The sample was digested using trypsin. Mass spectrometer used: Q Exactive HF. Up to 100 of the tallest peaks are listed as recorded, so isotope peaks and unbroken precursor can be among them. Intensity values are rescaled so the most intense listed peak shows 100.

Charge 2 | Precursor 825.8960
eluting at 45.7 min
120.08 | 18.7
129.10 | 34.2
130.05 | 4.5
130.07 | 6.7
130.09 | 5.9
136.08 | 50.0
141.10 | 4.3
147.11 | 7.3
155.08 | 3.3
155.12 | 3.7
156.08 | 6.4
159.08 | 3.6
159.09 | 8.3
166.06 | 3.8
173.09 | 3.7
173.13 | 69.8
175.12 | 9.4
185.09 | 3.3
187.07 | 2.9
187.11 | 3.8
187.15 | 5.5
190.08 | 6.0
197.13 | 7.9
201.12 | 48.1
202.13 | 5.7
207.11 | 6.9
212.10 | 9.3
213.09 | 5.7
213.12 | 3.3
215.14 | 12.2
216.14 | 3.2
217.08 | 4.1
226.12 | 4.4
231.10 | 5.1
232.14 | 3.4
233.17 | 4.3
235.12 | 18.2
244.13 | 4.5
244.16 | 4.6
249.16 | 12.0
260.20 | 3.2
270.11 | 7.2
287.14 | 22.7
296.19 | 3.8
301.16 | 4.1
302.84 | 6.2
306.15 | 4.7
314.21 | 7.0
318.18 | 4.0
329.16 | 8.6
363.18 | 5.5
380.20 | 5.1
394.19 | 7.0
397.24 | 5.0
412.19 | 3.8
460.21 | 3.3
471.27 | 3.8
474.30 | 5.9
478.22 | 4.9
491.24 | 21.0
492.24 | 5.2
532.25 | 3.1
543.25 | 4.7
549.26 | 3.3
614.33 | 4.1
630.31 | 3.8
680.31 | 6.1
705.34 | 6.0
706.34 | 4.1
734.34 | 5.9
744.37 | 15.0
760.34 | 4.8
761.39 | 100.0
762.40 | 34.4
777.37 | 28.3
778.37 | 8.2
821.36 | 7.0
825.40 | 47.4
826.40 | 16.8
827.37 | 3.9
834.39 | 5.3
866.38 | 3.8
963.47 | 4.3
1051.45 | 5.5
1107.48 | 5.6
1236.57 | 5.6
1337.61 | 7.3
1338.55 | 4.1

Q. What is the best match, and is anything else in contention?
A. TVITESGWPHAGQPNG
Confidence: very strong, 99%
Other possibilities: n/a

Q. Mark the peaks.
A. 190.08 y2, 287.14 y3, 543.25 y6, 680.31 y7, 777.37 y8, 201.12 b2, 314.21 b3, 270.11 y3-NH3, 760.34 y8-NH3, 296.19 b3-H2O, 397.24 b4-H2O, 173.13 a2, 306.15 internal PHA, 394.19 internal HAGQ, 491.24 internal PHAGQ, 159.09 imm W, 202.13 b2 M+1, 492.24 internal PHAGQ M+1, 778.37 y8 M+1

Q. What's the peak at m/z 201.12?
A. The ion at m/z 201.12 is b2, corresponding to the first 2 residues (TV), charge 1+.

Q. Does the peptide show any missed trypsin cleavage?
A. No site was missed.